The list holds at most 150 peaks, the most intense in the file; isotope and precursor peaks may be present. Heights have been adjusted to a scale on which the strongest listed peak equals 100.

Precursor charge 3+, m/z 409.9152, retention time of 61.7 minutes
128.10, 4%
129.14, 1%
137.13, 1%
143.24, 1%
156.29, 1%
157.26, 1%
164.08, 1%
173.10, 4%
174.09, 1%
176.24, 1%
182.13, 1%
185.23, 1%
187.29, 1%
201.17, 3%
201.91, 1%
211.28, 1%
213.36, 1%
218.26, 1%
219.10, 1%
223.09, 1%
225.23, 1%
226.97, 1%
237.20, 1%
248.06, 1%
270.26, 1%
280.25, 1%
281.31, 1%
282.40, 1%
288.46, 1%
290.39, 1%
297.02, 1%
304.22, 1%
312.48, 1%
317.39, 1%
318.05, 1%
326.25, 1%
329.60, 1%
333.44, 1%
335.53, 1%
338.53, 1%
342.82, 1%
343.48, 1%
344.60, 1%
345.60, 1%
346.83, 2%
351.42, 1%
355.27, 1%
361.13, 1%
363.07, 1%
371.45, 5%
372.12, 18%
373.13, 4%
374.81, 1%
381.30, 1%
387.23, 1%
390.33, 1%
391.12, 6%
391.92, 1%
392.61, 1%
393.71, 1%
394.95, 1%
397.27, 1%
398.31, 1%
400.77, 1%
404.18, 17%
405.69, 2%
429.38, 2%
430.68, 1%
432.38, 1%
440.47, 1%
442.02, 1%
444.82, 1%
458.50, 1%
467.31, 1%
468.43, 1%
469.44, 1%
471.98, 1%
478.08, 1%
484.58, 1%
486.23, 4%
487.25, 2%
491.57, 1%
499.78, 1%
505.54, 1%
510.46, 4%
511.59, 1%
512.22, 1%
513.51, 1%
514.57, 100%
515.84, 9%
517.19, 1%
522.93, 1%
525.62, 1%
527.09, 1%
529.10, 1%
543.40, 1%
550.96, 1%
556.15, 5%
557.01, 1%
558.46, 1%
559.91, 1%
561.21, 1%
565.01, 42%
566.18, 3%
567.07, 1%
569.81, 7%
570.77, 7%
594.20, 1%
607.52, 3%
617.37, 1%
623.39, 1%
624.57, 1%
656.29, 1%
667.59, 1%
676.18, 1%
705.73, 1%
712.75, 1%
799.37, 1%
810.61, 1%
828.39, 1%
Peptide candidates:
1) VTGLDPSKIVAK 0.98
Monoisotopic mass: 1226.7234 Da; Error: +0.3 ppm; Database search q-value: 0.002; Protein's organism: Drosophila melanogaster; Order not fixed by the main ion series: G3-L4, P6-K12
Peaks accounted for: a2 173.10, b4 371.45, y7^2 372.12, parent-H2O^3 404.18, y8^2 429.38, y10^2 514.57, y11-H2O^2 556.15, y11^2 565.01

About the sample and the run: The sample was taken from Drosophila melanogaster. Experimental condition: material: embryo nuclear extract; time: 12 to 24 h embryos; treatment: bait Ez and jing (split-tag); genotype: split-tag transgenic line; method: split-tag affinity purification. Cleavage enzyme: trypsin. Ions fragmented via CID. Low-resolution MS/MS; allow 0.5 m/z on fragment masses.